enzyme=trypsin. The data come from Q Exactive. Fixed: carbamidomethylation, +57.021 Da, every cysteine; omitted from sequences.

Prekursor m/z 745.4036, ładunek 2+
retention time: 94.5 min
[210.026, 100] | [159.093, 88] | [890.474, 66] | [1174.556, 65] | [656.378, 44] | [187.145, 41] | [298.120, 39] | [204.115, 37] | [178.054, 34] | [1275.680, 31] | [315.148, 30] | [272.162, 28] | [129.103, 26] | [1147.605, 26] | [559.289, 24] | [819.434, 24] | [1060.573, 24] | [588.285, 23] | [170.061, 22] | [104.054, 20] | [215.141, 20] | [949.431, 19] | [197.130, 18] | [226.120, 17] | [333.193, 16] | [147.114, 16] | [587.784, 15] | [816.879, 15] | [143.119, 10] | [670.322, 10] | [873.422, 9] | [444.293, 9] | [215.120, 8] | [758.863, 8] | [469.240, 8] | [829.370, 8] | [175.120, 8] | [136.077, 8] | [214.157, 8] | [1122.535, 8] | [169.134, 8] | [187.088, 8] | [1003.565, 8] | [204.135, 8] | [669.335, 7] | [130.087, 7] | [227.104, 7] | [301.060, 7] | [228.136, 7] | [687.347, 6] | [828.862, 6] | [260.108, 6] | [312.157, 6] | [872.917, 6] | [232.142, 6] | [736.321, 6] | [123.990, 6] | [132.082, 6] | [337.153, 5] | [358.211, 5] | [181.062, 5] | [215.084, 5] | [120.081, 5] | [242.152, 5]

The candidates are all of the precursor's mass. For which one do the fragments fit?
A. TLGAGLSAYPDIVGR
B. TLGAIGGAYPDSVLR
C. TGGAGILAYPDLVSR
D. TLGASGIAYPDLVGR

D, namely TLGASGIAYPDLVGR. b and y ions with a match: 10 for A, 5 for B, 1 for C and 12 for D.

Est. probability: 99%
Assignments: {"immonium Y": 136.077, "y1": 175.120, "a2": 187.145, "b2-H2O": 197.130, "b2": 215.141, "y2": 232.142, "LGA internal": 242.152, "b3": 272.162, "y4": 444.293, "b6-H2O": 469.240, "y6": 656.378, "y7": 819.434, "y8": 890.474, "y9": 1003.565, "y10": 1060.573, "y11": 1147.605, "y13": 1275.680}